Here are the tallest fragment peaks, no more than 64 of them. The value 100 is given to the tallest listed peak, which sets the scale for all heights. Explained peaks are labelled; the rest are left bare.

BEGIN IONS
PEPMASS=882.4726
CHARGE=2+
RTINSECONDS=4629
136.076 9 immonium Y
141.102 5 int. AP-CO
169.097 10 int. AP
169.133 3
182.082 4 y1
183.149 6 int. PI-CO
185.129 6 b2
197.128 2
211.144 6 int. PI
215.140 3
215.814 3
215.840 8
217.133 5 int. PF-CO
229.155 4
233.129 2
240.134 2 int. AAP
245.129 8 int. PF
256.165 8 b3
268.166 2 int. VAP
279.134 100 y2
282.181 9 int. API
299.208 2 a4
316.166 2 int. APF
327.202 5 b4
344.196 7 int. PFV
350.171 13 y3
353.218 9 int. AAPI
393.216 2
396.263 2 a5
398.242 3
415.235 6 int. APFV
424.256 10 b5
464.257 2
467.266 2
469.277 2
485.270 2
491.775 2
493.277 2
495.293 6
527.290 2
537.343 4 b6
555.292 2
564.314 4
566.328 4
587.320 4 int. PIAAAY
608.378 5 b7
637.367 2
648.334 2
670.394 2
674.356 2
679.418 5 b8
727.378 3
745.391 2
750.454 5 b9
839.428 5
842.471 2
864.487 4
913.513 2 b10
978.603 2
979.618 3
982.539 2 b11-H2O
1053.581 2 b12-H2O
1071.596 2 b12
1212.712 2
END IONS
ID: LAAAPIAAAYSAPFVAPY (confident)
Modifications: none
Molecular formula: C86H126N18O22
Monoisotopic mass: 1762.9294 Da
Precursor error: +0.7 ppm
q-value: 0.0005
Neutral mass: 1762.931 Da
Stretches of unproven order: L1-A2, S11-A12, P13-V15

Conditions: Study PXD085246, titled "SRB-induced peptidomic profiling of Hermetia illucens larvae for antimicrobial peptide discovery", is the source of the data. Species of origin: Hermetia illucens. The study looks for antimicrobial peptides that black soldier fly larvae make when challenged with the sulfate-reducing bacterium Desulfovibrio vulgaris. Fifth-instar larvae injected with D. vulgaris were compared with untreated control larvae by peptidomics, and upregulated peptides were screened as antimicrobial candidates. Sample conditions: material: whole larvae; time: fifth-instar larvae, 24 h after challenge; treatment: untreated control; extract: 8 M urea lysate, ultrafiltration filtrate (peptides). Was there a digestion step? No, the peptides were measured without protease treatment. These are HCD spectra acquired on Q Exactive HF-X.